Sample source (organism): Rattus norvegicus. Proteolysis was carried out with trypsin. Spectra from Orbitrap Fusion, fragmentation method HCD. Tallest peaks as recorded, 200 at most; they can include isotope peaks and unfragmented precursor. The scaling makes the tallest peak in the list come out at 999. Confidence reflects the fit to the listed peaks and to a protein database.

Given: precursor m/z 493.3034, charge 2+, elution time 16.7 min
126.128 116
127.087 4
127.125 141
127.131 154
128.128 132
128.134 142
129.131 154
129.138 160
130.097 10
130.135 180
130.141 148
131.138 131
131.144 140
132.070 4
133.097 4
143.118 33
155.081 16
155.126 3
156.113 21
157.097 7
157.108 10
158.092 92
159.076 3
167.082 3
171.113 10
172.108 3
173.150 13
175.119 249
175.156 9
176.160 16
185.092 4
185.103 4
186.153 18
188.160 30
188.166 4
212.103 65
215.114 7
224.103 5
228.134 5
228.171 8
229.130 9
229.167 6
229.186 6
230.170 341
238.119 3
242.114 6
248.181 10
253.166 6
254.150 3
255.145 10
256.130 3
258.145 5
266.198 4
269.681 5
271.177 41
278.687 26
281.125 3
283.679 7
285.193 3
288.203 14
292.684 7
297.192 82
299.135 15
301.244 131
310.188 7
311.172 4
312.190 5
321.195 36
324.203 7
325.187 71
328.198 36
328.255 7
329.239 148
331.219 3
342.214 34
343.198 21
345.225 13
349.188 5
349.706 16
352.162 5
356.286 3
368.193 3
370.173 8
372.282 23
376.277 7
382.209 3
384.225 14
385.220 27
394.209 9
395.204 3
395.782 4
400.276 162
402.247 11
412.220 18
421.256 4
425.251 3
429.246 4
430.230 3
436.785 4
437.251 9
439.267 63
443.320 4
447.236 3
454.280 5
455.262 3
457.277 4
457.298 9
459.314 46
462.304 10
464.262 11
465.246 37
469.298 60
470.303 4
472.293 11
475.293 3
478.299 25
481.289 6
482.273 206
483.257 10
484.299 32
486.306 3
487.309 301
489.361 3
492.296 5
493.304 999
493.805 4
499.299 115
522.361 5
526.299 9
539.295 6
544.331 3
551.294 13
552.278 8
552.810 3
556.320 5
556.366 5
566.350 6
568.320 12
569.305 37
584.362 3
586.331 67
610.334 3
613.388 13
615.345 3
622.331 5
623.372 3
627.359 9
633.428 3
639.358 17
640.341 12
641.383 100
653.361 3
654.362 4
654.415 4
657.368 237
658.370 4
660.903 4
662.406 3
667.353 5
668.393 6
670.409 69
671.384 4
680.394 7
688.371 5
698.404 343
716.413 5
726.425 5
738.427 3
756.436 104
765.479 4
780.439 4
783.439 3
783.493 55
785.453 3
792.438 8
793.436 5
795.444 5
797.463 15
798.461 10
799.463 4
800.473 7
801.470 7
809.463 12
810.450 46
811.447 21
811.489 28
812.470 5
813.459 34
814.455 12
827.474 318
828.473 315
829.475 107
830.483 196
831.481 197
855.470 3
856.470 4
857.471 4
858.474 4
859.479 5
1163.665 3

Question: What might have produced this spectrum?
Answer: (tmt)-VASPGGLR
ID confidence: 99%
Lower-ranked matches: none in contention

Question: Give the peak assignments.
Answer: 175.119 y1, 288.203 y2, 345.225 y3, 402.247 y4, 499.299 y5, 586.331 y6, 657.368 y7, 329.239 b1, 400.276 b2, 487.309 b3, 584.362 b4, 641.383 b5, 698.404 b6, 811.489 b7, 157.108 y1-H2O, 158.092 y1-NH3, 271.177 y2-NH3, 328.198 y3-NH3, 385.220 y4-NH3, 482.273 y5-NH3, 568.320 y6-H2O, 569.305 y6-NH3, 639.358 y7-H2O, 640.341 y7-NH3, 469.298 b3-H2O, 566.350 b4-H2O, 623.372 b5-H2O, 680.394 b6-H2O, 301.244 a1, 372.282 a2, 459.314 a3, 556.366 a4, 613.388 a5, 670.409 a6, 783.493 a7, 484.299 precursor-H2O^2+, 493.304 precursor^2+, 127.087 int. PG-CO, 143.118 int. GL-CO, 155.081 int. PG, 157.097 int. SP-CO, 159.076 int. AS, 167.082 int. SP-H2O, 171.113 int. GL, 185.092 int. SP, 212.103 int. PGG, 224.103 int. SPG-H2O, 228.134 int. GGL, 238.119 int. ASP-H2O, 242.114 int. SPG, 256.130 int. ASP, 299.135 int. SPGG, 325.187 int. PGGL, 230.170 tag ion, 126.128 tag reporter, 127.125 tag reporter, 127.131 tag reporter, 128.128 tag reporter, 128.134 tag reporter, 129.131 tag reporter, 129.138 tag reporter, 130.135 tag reporter, 130.141 tag reporter, 131.138 tag reporter, 131.144 tag reporter, 470.303 b3-H2O iso1, 493.805 precursor^2+ iso1, 658.370 y7 iso1

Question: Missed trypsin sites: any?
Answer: No, none.

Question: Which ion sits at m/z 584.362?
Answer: The ion b4 accounts for m/z 584.362: the first 4 residues (VASP), charge 1+.

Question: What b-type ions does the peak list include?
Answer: b1, b2, b3, b4, b5, b6 and b7.